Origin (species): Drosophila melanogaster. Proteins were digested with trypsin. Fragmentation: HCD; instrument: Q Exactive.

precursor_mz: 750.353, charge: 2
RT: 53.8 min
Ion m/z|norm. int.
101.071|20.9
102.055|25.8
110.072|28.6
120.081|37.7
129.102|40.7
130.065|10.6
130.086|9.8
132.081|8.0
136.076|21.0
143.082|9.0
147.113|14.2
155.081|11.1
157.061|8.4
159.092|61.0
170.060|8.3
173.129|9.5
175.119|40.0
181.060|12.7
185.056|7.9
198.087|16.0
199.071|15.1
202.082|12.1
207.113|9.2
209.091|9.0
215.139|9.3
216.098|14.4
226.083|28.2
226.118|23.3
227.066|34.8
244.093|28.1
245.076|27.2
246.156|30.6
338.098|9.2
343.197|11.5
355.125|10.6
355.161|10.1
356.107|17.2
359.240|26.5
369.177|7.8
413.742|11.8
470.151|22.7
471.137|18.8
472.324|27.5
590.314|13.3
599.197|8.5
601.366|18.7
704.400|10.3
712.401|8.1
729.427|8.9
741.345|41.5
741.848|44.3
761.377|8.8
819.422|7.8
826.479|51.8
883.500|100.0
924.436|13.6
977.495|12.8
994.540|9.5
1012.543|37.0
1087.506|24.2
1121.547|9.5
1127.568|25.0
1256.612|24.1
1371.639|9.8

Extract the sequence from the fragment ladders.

Precursor at m/z 750.353 and 2+, hence neutral mass 1498.691 Da.

From the C-terminus, the y series, with water plus one proton (19.018) as its origin:
y1 175.119: +156.101 = R
y2 246.156: +71.037 = A
y3 359.240: +113.084 = L/I
y4 472.324: +113.084 = L/I
y5 601.366: +129.042 = E
y6 729.427: +128.061 = Q
y7 826.479: +97.052 = P
y8 883.500: +57.021 = G
y9 1012.543: +129.043 = E
y10 1127.568: +115.025 = D
y11 1256.612: +129.044 = E
y12 1371.639: +115.027 = D
How far from the last y ion to MH+? 128.06 = Q

For the matched peptide, QDEDEGPQELLAR, the calculated mass is 1498.690 Da. Caveat: nothing in these steps tells L from I.

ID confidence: firm, 99%
Peak assignments: 101.071 [a1], 102.055 [immonium E], 155.081 [int GP], 175.119 [y1], 216.098 [a2], 226.083 [b2-H2O], 226.118 [int PQ], 227.066 [b2-NH3], 244.093 [b2], 245.076 [int DE], 246.156 [y2], 355.125 [b3-H2O], 355.161 [int PQE], 356.107 [b3-NH3], 359.240 [y3], 413.742 [y7^2], 470.151 [b4-H2O], 471.137 [b4-NH3], 472.324 [y4], 599.197 [b5-H2O], 601.366 [y5], 712.401 [y6-NH3], 729.427 [y6], 741.345 [precursor-H2O^2], 741.848 [precursor-H2O^2+i], 826.479 [y7], 883.500 [y8], 994.540 [y9-H2O], 1012.543 [y9], 1127.568 [y10], 1256.612 [y11], 1371.639 [y12]